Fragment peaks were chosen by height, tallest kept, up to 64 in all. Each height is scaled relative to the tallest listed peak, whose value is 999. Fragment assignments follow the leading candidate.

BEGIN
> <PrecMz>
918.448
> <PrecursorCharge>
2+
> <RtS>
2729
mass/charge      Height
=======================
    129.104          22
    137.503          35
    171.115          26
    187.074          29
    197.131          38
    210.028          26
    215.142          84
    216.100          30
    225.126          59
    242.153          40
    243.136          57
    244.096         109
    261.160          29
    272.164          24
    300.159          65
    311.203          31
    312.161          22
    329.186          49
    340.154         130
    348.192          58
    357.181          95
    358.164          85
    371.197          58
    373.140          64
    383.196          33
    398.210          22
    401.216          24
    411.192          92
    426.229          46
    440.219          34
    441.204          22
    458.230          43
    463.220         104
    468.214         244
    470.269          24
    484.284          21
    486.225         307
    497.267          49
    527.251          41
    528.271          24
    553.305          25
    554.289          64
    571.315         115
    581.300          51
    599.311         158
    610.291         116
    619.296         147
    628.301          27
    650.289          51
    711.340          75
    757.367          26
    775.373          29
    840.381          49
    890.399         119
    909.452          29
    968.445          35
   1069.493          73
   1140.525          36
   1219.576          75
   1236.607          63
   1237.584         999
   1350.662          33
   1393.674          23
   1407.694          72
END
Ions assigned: y2 +NK at 261.160, y3 +S at 348.192, y4 +N(+0.98) at 463.220, y5 +F at 610.291, y6 +T at 711.340, y7 +E at 840.381, y8 +Q at 968.445, y9 +T at 1069.493, y10 +A at 1140.525, y11 +P at 1237.584, y11++ at 619.296, y12 +L at 1350.662, y13 +G at 1407.694, b2 +EL at 243.136, b3 +D at 358.164, b5 +AG at 486.225, b6 +L at 599.311, y1-H2O at 129.104, y11-H2O at 1219.576, b2-H2O at 225.126, b3-H2O at 340.154, b4-H2O at 411.192, b5-H2O at 468.214, b6-H2O at 581.300, a2 at 215.142, a5 at 458.230, a6 at 571.315, internal GL at 171.115, internal DA at 187.074, internal AGL at 242.153, internal DAG at 244.096, internal LDA at 300.159, internal LDAG at 357.181, internal PATQ at 398.210, internal PATQE at 527.251, internal PATQET at 628.301
Candidate peptides: {"ELDAGLPATQETFN(+0.98)SNK": 0.99}
Formula: C78H122N20O31
Calculated monoisotopic mass: 1834.8585 Da
Cleavages seen: 14 of 16
Protein's organism: Leuconostoc gelidum
Precursor neutral mass: 1834.881 Da

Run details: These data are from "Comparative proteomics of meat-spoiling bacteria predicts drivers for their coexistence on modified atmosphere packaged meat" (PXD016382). Recorded for this sample: material: bacterial cells; medium: meat simulation medium; time: exponential growth phase. enzyme=trypsin. The instrument in this experiment was Q Exactive HF-X; ions were fragmented by HCD.